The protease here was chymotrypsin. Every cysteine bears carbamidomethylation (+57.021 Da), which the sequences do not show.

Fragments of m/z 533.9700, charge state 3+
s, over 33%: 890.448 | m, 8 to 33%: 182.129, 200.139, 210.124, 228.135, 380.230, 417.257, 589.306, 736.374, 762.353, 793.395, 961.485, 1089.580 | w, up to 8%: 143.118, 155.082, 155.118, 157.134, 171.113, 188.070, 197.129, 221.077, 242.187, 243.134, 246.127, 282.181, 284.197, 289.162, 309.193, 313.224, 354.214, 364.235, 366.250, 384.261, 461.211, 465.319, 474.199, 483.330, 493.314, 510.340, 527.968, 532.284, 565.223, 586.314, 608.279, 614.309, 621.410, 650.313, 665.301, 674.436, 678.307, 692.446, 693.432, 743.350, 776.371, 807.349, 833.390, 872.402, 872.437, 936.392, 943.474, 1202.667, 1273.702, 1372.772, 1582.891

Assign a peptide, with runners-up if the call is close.
1. QVVAIKAPGFGDNRK 99%

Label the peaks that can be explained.
y3 = 417.257, y4 = 532.284, y5 = 589.306, y6 = 736.374, y7 = 793.395, y8 = 890.448, y9 = 961.485, y10 = 1089.580, y11 = 1202.667, y12 = 1273.702, y13 = 1372.772, b2 = 228.135, y7-NH3 = 776.371, y8-H2O = 872.437, y9-H2O = 943.474, b2-H2O = 210.124, b3-H2O = 309.193, b4-H2O = 380.230, b5-H2O = 493.314, b6-H2O = 621.410, b7-H2O = 692.446, b7-NH3 = 693.432, a2 = 200.139, prec-H2O+++ = 527.968, int. VA-CO = 143.118, int. PG = 155.082, int. VA = 171.113, int. IK = 242.187, int. VAI = 284.197, int. AIK = 313.224, int. KAPG = 354.214, int. AIKA = 384.261, int. PGFGD = 474.199

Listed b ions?
b2.